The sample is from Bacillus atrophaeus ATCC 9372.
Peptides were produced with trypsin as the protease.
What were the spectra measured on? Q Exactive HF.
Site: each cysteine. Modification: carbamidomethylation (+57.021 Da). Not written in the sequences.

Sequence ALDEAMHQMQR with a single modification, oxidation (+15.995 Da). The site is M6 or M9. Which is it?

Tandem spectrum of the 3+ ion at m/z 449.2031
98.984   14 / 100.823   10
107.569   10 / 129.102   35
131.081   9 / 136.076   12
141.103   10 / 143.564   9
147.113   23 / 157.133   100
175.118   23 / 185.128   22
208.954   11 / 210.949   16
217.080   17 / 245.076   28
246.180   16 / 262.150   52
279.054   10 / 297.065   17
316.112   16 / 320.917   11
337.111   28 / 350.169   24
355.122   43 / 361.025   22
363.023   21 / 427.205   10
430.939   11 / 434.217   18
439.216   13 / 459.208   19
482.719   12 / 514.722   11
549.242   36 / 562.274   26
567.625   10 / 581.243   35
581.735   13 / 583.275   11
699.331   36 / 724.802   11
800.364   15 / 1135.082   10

Site: M6. Peptide: ALDEAM[+15.9949]HQMQR. y5^2 at 350.169, y4 at 562.274 and y5 at 699.331 will fit M6 but will not fit M9.

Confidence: high
Peaks accounted for: [(175.118, "y1"), (434.217, "y3"), (562.274, "y4"), (699.331, "y5"), (350.169, "y5^2"), (459.208, "y7^2"), (581.243, "y9^2"), (185.128, "b2"), (427.205, "y7-CH4SO^2"), (514.722, "y8-H2O^2"), (549.242, "y9-CH4SO^2"), (157.133, "a2"), (316.112, "int. DEA")]